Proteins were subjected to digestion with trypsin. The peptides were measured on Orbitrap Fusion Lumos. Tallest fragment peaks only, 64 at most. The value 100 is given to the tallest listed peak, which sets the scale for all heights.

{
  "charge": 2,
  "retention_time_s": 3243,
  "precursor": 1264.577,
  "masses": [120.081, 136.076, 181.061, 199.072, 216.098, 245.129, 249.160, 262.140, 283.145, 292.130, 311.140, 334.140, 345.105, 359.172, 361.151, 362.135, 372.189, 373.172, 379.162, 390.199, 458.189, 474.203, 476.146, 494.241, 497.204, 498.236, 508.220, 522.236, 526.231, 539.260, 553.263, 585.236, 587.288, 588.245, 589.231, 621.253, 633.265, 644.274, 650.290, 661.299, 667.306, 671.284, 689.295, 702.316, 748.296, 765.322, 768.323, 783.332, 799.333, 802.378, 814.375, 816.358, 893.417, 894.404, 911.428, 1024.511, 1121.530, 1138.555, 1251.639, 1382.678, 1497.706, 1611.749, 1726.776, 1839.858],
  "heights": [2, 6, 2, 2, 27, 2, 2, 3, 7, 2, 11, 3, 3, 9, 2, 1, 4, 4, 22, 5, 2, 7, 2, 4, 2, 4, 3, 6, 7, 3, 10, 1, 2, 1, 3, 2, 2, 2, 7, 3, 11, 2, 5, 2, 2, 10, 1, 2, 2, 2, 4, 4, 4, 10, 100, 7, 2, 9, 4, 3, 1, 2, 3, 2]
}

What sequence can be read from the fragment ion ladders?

From precursor m/z 1264.577 and charge 2+, the neutral mass comes to 2527.139 Da.

Reading the y ions from the C-terminus, with water plus a proton (19.018) as the start:
y2 262.140: +243.122 = a mass that would fit D + K, or R + S
y3 390.199: +128.059 = Q
y4 553.263: +163.064 = Y
y5 667.306: +114.043 = N
y6 814.375: +147.069 = F
y7 911.428: +97.053 = P
y8 1024.511: +113.083 = L/I
y9 1138.555: +114.044 = N
y10 1251.639: +113.084 = L/I
y11 1382.678: +131.039 = M
y12 1497.706: +115.028 = D
y13 1611.749: +114.043 = N
y14 1726.776: +115.027 = D
y15 1839.858: +113.082 = L/I
Spacing between the final y ion and MH+: 688.29 = an unresolved gap

b fragments, read from the N-terminus, starting with one proton (1.007):
b2 216.098: +215.091 = a mass that would fit N + T, or Q + S
b3 379.162: +163.064 = Y
b4 526.231: +147.069 = F
b5 689.295: +163.064 = Y
b6 802.378: +113.083 = L/I

Combined: <215.091>YFYLDNDMLNLPFNYQ<243.122>. These steps give only the mass of each gap. L stands for leucine or isoleucine, which have the same mass.

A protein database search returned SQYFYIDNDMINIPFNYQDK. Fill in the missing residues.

SQ weighs 215.091, for the gap of 215.091.
DK weighs 243.122, for the gap of 243.122.
Total: 2527.137 Da calculated, 2527.139 Da from the precursor.

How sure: almost certain
Matched peaks: y7 911.43 | b2 216.10 | b3 379.16 | y5 667.31 | internal YF 311.14 | internal PFNYQD 765.32 | y4 553.26 | y7-NH3 894.40 | internal MIN 359.17 | y9 1138.56 | y8 1024.51 | internal YF-CO 283.15 | internal YFY 474.20 | internal PFNYQ 650.29 | b4 526.23 | immonium Y 136.08 | internal PFNY 522.24 | y3 390.20 | b5 689.30 | y6 814.38 | y7-H2O 893.42 | y3-H2O 372.19 | y3-NH3 373.17 | y10 1251.64 | a4 498.24 | y2 262.14 | b4-H2O 508.22 | y14 1726.78 | y11 1382.68 | a5 661.30 | internal DND 345.11 | internal DNDM 476.15 | b5-H2O 671.28 | b3-H2O 361.15 | internal PF 245.13 | internal QY 292.13 | b6 802.38 | internal YFYI 587.29 | y9-NH3 1121.53 | immonium F 120.08 | y15 1839.86 | internal IDND 458.19 | y13 1611.75 | b2-NH3 199.07 | y12 1497.71 | b3-NH3 362.14